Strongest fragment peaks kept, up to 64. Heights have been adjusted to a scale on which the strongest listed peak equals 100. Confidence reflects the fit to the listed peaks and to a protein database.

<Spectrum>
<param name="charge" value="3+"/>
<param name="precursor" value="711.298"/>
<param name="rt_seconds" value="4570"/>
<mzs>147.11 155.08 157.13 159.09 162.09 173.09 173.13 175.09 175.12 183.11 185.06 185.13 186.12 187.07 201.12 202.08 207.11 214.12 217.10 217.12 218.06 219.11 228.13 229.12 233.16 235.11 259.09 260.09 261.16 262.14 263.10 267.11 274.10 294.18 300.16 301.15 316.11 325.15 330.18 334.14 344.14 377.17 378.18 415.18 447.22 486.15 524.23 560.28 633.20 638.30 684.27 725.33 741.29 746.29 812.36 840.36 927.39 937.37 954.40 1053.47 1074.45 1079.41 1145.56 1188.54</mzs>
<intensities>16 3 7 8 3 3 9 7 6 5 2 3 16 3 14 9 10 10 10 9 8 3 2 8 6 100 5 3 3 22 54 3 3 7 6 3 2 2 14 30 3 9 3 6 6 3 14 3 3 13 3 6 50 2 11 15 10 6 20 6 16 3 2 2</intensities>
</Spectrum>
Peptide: DFALDDSGEEVNVGC(cam)FDDK, 0.99
Modified residues: carbamidomethylation on C15 | Elemental formula: C89H130N22O37S | Matched intensity: 70% | Backbone bonds with an ion: 12 of 18 | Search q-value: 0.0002 | Residues whose order the peaks leave open: D1-F2, D5-E10
Marked peaks: 147.11 = y1; 157.13 = internal AL-CO; 185.13 = internal AL; 186.12 = internal VN-CO; 187.07 = internal GE; 201.12 = internal LD-CO; 214.12 = internal VN; 218.06 = internal GC(cam); 219.11 = internal FA; 229.12 = internal LD; 235.11 = a2; 259.09 = internal EE; 260.09 = internal DSG; 262.14 = y2; 263.10 = b2; 274.10 = internal SGE; 300.16 = internal ALD; 316.11 = internal GEE; 334.14 = b3; 344.14 = internal LDD; 377.17 = y3; 415.18 = internal ALDD; 447.22 = b4; 524.23 = y4; 684.27 = y5; 741.29 = y6; 840.36 = y7; 937.37 = y8-NH3; 954.40 = y8; 1053.47 = y9; 1079.41 = b10

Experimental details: Peptides were produced with trypsin as the protease. MS/MS acquired on Q Exactive.